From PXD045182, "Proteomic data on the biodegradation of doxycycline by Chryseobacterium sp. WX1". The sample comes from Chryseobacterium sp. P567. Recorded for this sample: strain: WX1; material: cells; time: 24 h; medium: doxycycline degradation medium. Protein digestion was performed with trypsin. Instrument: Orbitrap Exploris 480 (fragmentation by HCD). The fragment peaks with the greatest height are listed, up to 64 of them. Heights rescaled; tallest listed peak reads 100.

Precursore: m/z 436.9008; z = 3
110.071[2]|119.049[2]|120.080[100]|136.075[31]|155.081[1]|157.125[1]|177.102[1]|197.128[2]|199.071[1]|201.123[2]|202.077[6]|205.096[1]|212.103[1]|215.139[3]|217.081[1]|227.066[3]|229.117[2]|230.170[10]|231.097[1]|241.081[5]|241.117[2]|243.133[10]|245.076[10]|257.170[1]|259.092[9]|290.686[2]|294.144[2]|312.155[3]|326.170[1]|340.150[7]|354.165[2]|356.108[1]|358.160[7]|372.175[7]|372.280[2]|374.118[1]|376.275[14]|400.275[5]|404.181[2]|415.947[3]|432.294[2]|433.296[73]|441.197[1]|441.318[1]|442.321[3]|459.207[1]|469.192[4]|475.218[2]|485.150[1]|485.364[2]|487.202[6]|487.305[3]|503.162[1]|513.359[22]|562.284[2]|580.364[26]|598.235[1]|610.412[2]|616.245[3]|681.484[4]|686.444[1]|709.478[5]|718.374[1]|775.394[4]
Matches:
#1 EDLEEIFGK(tmt) [very high]
Modifications: a TMT 6/10/11-plex tag on K9 | Theoretical neutral mass: 1307.6812 Da | Precursor mass error: -0.5 ppm | Bond coverage: 7 of 8 | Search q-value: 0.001 | Neutral mass: 1307.681 Da | Residues the ladder does not order: E1-D2
Ions assigned:
- imm F, 120.080
- int(FG-CO), 177.102
- int(DL-CO), 201.123
- int(FG), 205.096
- int(LE-CO), 215.139
- a2, 217.081
- b2-H2O, 227.066
- int(DL), 229.117
- intact tag, 230.170
- int(EE-CO), 231.097
- int(EE-H2O), 241.081
- int(LE), 243.133
- b2, 245.076
- int(EE), 259.092
- y3^2, 290.686
- b3-H2O, 340.150
- int(LEE-H2O), 354.165
- b3, 358.160
- int(LEE), 372.175
- y1, 376.275
- y2, 433.296
- a4, 459.207
- b4-H2O, 469.192
- b4, 487.202
- y3, 580.364
- b5-H2O, 598.235
- b5, 616.245